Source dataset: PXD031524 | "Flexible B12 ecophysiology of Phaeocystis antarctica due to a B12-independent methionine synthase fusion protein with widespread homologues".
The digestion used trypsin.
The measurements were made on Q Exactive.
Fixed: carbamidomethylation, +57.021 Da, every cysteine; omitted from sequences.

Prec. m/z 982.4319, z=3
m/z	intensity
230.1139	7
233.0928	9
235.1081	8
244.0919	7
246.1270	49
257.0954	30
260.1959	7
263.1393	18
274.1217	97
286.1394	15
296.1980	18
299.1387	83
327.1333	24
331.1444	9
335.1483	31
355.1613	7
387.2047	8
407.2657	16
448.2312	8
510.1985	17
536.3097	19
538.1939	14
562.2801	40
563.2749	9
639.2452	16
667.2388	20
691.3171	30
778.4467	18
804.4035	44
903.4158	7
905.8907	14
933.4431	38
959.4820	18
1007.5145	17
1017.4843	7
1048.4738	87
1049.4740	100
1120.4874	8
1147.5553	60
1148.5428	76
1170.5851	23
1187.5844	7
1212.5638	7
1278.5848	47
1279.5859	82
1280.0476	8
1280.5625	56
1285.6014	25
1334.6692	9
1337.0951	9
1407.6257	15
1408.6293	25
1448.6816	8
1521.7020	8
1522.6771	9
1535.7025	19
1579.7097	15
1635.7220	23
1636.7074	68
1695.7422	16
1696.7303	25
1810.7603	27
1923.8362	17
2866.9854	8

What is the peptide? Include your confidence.
LCLGDFSTQLDCSYDYNDNKEFIK, 90%

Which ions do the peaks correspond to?
- a2+, 246.1270
- y2+, 260.1959
- b2+, 274.1217
- internal LGD, 286.1394
- internal CLG, 331.1444
- b3+, 387.2047
- y3+, 407.2657
- y4+, 536.3097
- y6+, 778.4467
- y14++, 905.8907
- y8+, 1007.5145
- y18++, 1120.4874
- y9+, 1170.5851
- y21++, 1280.0476
- y10+, 1285.6014
- y23-H2O++, 1407.6257
- y11+, 1448.6816
- y12+, 1535.7025
- y13+, 1695.7422
- y14+, 1810.7603
- y15+, 1923.8362